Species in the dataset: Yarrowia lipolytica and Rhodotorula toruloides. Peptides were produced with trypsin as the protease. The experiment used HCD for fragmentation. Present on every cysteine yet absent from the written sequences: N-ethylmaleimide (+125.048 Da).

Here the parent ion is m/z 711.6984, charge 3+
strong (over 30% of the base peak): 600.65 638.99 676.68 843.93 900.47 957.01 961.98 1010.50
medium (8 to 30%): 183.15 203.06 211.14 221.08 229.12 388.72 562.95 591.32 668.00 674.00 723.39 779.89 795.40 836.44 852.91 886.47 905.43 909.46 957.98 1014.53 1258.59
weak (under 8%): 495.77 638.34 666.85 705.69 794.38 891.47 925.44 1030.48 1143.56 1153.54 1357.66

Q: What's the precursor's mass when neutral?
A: 2132.073 Da. Working: subtract the proton mass 1.00728 from the m/z, then multiply by 3.

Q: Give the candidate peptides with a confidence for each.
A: LPIDSLHVDLDRAPEQLDS
Confidence: 0.99

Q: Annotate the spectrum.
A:
  900.47 b16^2+
  1010.50 y18^2+
  957.01 b17^2+
  961.98 y17^2+
  221.08 y2
  1014.53 b18^2+
  836.44 b15^2+
  183.15 a2
  795.40 y14-H2O^2+
  674.00 y18^3+
  1258.59 y11
  203.06 y2-H2O
  211.14 b2
  723.39 b13^2+
  905.43 y16^2+
  388.72 b7^2+
  229.12 int(ID)
  705.69 precursor-H2O^3+
  495.77 b9^2+
  1357.66 y12
  891.47 b16-H2O^2+
  1143.56 y10
  1030.48 y9